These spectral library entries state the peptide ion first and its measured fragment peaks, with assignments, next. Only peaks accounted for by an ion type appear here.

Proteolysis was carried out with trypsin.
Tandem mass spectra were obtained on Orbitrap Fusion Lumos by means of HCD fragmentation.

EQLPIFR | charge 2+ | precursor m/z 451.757
102.055 41 a1
120.080 129 Imm-F
158.091 22 y1-NH3
175.118 153 y1
183.148 78 internal LP-CO
211.143 37 internal LP
240.097 303 b2-H2O
241.081 37 b2-NH3
258.108 152 b2
266.665 228 y4 2+
305.160 41 y2-NH3
322.187 108 y2
323.208 18 y5 2+
353.181 39 b3-H2O
435.270 72 y3
515.295 57 y4-NH3
532.323 999 y4
645.406 264 y5
773.466 19 y6
Est. probability: 0.99

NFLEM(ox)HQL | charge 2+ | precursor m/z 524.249
101.071 42 Imm-Q
102.055 43 Imm-E
104.053 41 Imm-M
110.071 87 Imm-H
120.080 454 Imm-F
234.123 999 a2
242.149 81 y2-H2O
243.134 57 y2-NH3
245.093 56 b2-NH3
260.161 45 y2
262.118 241 b2
375.202 139 b3
397.219 173 y3
413.160 72 internal M(ox)HQ
414.142 48 internal EM(ox)H
458.227 51 y7-H2O 2+
527.228 85 y4-NH3
542.203 62 internal EM(ox)HQ
544.254 172 y4
609.297 57 y5-CH4SO
655.286 246 y5-H2O
673.296 243 y5
722.381 250 y6-CH4SO
786.380 574 y6
Est. probability: 0.99